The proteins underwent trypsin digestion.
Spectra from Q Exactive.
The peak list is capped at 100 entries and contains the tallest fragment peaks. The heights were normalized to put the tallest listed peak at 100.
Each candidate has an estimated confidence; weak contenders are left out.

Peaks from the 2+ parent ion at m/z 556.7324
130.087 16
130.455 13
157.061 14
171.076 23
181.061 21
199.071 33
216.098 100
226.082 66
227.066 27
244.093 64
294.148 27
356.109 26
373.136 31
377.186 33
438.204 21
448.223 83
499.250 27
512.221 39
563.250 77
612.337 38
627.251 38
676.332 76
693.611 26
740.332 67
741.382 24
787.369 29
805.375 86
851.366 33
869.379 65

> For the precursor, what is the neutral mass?
Neutral mass: 1111.450 Da; formula: (m/z − 1.00728) × 2.

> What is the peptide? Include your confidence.
NEELDAM[Oxidation]M[Oxidation]K
How sure: 0.99
Close rivals: n/a

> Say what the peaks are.
294.148 is y2 | 512.221 is y4 | 627.251 is y5 | 740.332 is y6 | 869.379 is y7 | 244.093 is b2 | 373.136 is b3 | 130.087 is y1-NH3 | 377.186 is y3-CH4SO | 448.223 is y4-CH4SO | 563.250 is y5-CH4SO | 676.332 is y6-CH4SO | 805.375 is y7-CH4SO | 851.366 is y7-H2O | 226.082 is b2-H2O | 227.066 is b2-NH3 | 356.109 is b3-NH3 | 216.098 is a2

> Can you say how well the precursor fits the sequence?
We calculate m/z 556.7336, so the error is -2.1 ppm.

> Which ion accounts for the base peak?
What appears at m/z 216.098 is a2, namely the first 2 residues (NE), charge 1+, minus CO.